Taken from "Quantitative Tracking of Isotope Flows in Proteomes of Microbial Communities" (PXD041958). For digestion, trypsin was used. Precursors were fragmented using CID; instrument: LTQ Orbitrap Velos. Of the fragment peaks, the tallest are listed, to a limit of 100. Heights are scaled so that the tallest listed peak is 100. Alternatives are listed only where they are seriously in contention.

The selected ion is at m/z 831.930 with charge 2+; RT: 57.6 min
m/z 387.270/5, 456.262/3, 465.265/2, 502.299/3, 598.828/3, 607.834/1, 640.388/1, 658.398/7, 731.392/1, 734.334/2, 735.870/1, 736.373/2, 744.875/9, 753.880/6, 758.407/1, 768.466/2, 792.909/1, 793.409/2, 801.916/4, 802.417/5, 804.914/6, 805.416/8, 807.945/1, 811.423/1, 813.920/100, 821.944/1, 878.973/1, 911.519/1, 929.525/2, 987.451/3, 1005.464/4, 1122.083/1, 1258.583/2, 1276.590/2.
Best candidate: ATFEGLDRDRDVLR
Estimated probability: 90%
Other possibilities: -
Formula: C70H115N23O24
Theoretical neutral mass: 1661.8485 Da
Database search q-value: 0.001
Measured neutral mass: 1661.845 Da
Order not shown by the fragments: A1-E4, G5-D7, R8-D9, V12-L13
Annotated peaks: 387.270 y3, 502.299 y4, 658.398 y5, 929.525 y7, 465.265 y7(2+), 607.834 y10(2+), 734.334 b7, 1005.464 b9, 1276.590 b11, 744.875 b13(2+), 640.388 y5-H2O, 911.519 y7-H2O, 456.262 y7-H2O(2+), 598.828 y10-H2O(2+), 987.451 b9-H2O, 1258.583 b11-H2O, 735.870 b13-H2O(2+), 736.373 b13-H2O(2+) 13C